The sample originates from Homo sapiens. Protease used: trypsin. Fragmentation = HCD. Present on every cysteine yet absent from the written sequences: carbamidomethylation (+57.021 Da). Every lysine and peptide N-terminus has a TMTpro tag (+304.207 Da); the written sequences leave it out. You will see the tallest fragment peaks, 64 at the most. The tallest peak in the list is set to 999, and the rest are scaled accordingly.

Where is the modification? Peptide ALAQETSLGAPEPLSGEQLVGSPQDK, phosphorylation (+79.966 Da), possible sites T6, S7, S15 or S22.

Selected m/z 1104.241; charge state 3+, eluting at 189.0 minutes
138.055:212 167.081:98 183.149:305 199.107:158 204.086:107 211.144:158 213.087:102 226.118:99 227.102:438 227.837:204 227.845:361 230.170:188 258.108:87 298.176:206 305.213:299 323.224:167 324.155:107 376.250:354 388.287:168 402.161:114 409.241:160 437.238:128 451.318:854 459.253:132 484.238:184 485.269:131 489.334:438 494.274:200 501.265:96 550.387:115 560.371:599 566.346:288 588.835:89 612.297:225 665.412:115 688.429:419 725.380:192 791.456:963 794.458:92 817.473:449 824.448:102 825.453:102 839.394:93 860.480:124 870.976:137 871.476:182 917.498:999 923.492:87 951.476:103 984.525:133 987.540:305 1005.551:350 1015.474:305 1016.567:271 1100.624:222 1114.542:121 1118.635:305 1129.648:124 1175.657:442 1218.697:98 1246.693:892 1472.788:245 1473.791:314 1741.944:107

Looking at y6 at 1015.474 and y7 at 1114.542, the match is with S22, not with S15. Localization to S22 is in line with b7 at 1005.551, b9 at 1175.657 and b10 at 1246.693; localization to S7 is not. S22, not T6, is consistent with b7 at 1005.551, b9 at 1175.657 and b10 at 1246.693. So it is S22: ALAQETSLGAPEPLSGEQLVGS[Phospho]PQDK.

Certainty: 0.99
Assigned peaks:
mz,ion
451.32,y1
566.35,y2
791.46,y4
1015.47,y6
1114.54,y7
376.25,b1
489.33,b2
560.37,b3
688.43,b4
817.47,b5
1005.55,b7
1118.64,b8
1175.66,b9
1246.69,b10
1472.79,b12
860.48,y5-98
917.50,y6-98
459.25,y6-98^2+
1016.57,y7-98
1129.65,y8-98
870.98,y14-98^2+
987.54,b7-18
1100.62,b8-18
1218.70,a10
183.15,PL-28 internal
199.11,PE-28 internal
211.14,PL internal
226.12,PQ internal
227.10,PE internal
258.11,QE internal
298.18,PLS internal
324.16,PEP internal
402.16,SGEQ internal
437.24,PEPL internal
484.24,PLSGE internal
612.30,PLSGEQ internal
305.21,cleaved tag
871.48,y14-98^2+ M+1
1473.79,b12 M+1